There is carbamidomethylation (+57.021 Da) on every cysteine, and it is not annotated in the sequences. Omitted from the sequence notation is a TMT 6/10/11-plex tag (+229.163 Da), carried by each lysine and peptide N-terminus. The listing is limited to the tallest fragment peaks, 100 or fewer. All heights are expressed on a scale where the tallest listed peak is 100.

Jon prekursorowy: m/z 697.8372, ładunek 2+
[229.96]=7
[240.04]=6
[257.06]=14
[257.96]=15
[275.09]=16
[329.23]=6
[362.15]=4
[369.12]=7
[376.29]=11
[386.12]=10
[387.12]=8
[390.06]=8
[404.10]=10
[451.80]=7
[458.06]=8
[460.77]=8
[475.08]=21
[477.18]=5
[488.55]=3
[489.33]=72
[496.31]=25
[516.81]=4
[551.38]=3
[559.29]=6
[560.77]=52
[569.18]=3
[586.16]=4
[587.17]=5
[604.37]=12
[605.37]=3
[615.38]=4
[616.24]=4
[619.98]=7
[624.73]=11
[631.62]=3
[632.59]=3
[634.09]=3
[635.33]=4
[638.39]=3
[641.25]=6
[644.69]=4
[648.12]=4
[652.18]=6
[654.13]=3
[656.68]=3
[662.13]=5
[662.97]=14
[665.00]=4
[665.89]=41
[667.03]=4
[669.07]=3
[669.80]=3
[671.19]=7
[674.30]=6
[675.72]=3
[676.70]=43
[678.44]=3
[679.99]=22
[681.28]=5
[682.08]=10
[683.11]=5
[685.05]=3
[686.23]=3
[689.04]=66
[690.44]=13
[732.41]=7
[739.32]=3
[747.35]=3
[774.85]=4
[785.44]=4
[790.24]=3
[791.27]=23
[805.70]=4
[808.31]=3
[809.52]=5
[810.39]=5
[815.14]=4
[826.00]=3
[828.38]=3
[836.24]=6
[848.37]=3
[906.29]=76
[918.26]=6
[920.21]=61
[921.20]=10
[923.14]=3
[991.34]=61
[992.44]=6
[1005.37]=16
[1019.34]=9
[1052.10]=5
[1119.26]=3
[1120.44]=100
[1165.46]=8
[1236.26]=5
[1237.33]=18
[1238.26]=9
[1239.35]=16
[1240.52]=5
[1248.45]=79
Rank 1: LSEMTEAEQQ (very high, 99%)
Elemental formula: C54[13C]4H96N13[15N]O23S
Calculated mass: 1393.6598 Da
Precursor error: +0.0 ppm
Share of listed intensity explained: 42%
Bonds covered: 7 of 9
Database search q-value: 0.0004
Source protein: Creatine kinase U-type, mitochondrial (Ckmt1, P30275)
Organism: Mus musculus
Precursor neutral mass: 1393.660 Da
Peaks accounted for:
  257.06 y2-H2O
  257.96 y2-NH3
  275.09 y2
  386.12 y3-H2O
  404.10 y3
  458.06 y4-NH3
  475.08 y4
  559.29 b3
  586.16 y5-H2O
  587.17 y5-NH3
  689.04 p-H2O++
  690.44 b4
  791.27 b5
  836.24 y7
  920.21 b6
  921.20 b6 isotope
  991.34 b7
  992.44 b7 isotope
  1120.44 b8
  1248.45 b9

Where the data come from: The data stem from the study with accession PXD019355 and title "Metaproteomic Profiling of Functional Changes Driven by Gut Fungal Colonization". The sample was taken from Mus musculus. Sample details: material: jejunal tissue. The digesting enzyme was trypsin. The fragmentation method was CID, and the measurements were made on Orbitrap Fusion Lumos. Fragment tolerance: 0.5 m/z.